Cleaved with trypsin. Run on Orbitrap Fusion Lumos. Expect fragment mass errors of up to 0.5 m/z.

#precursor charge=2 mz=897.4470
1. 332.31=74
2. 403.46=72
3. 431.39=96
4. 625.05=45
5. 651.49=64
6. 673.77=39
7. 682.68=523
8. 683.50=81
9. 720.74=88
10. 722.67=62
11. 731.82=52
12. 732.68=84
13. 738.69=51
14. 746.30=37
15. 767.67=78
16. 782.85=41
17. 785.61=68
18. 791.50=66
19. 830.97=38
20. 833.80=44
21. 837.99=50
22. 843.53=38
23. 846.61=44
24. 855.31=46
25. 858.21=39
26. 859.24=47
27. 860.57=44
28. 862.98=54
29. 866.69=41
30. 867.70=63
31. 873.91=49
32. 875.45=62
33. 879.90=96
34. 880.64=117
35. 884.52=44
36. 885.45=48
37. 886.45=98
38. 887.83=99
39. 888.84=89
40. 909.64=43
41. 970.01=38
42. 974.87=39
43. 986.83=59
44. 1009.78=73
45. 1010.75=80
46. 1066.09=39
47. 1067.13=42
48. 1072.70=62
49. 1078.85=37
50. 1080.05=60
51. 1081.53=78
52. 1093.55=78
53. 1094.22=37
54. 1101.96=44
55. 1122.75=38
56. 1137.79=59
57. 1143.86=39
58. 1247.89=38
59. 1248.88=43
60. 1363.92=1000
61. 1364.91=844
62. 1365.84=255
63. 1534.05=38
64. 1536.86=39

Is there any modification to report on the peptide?
Yes, modified as follows: oxidation on M13.

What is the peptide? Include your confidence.
FIAVPEGATWAEM[Oxidation]TVR
Est. probability: 0.99

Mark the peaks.
| m/z | ion |
|---|---|
| 1363.92 | y12 |
| 1364.91 | y12 isotope |
| 682.68 | y12^2 |
| 886.45 | b9 |
| 431.39 | b4 |
| 332.31 | b3 |
| 1009.78 | y8 |
| 403.46 | a4 |
| 785.61 | b8 |
| 651.49 | y5 |
| 722.67 | y6 |
| 1072.70 | b10 |
| 1137.79 | y10 |
| 1143.86 | b11 |
| 1534.05 | y14 |